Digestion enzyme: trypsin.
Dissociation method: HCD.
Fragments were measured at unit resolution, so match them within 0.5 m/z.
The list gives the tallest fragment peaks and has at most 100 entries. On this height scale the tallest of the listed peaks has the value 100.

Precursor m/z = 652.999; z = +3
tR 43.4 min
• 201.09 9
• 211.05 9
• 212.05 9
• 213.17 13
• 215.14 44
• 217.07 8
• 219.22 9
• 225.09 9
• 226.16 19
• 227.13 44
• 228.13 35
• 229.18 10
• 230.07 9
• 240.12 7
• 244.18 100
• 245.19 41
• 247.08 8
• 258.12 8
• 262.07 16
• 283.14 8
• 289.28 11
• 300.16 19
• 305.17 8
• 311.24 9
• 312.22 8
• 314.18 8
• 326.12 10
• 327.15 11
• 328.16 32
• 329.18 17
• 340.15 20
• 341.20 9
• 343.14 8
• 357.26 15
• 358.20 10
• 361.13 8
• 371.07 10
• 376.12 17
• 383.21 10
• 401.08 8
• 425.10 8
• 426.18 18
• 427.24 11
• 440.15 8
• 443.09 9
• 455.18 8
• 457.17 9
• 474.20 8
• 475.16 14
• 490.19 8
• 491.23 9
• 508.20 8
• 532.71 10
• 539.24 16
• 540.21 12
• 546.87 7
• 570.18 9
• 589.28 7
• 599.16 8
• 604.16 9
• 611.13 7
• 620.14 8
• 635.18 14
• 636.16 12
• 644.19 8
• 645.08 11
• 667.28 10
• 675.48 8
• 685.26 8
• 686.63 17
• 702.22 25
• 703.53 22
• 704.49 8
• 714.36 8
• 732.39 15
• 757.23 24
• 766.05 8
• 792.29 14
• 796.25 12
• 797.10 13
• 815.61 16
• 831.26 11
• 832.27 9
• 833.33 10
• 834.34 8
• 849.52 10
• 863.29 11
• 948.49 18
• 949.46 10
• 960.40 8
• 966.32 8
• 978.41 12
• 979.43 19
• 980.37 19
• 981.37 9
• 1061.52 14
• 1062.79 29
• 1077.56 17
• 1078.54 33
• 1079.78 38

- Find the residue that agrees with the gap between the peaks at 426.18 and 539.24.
  The gap amounts to 113.06; the matching residue is leucine or isoleucine (L/I) at residue mass 113.08.

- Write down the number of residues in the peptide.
  Residues: 16.

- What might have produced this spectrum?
  * DVLVQTYDNIEQLHNR, 99%

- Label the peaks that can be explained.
  y2: 289.28
y3: 426.18
y4: 539.24
y5: 667.28
y6: 796.25
y7++: 455.18
y12++: 766.05
y13++: 815.61
b2: 215.14
b3: 328.16
a3: 300.16